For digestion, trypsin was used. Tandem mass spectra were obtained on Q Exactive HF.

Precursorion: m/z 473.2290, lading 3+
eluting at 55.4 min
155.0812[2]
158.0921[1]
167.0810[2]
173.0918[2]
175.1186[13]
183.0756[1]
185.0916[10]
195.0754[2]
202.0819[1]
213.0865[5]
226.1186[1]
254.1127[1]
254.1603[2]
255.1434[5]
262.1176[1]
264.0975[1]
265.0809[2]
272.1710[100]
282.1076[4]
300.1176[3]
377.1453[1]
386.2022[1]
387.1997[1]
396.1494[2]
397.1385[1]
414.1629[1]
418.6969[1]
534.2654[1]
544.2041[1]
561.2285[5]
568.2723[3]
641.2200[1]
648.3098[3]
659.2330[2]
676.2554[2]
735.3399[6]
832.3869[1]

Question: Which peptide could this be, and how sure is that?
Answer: EAAAKDPSNFDPR, almost certain

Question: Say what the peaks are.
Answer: 158.0921 is y1-NH3; 167.0810 is int PS-H2O; 173.0918 is a2; 175.1186 is y1; 183.0756 is b2-H2O; 185.0916 is int PS; 202.0819 is int SN; 213.0865 is int DP; 254.1127 is b3-H2O; 254.1603 is y2-H2O; 255.1434 is y2-NH3; 262.1176 is int NF; 272.1710 is y2; 282.1076 is int DPS-H2O; 300.1176 is int DPS; 377.1453 is int NFD; 386.2022 is int AAKD; 387.1997 is y3; 414.1629 is int DPSN; 534.2654 is y4; 561.2285 is int PSNFD; 568.2723 is b6-H2O; 648.3098 is y5; 735.3399 is y6; 832.3869 is y7

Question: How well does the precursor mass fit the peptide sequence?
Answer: By calculation the m/z is 473.2284, which means an error of +1.3 ppm.

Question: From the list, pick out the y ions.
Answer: y1, y2, y3, y4, y5, y6 and y7.

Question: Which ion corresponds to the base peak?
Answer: The m/z 272.1710 peak is y2, meaning the last 2 residues (PR), charge 1+.

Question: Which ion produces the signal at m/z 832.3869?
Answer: You are looking at y7 at m/z 832.3869, which corresponds to the last 7 residues (PSNFDPR), charge 1+.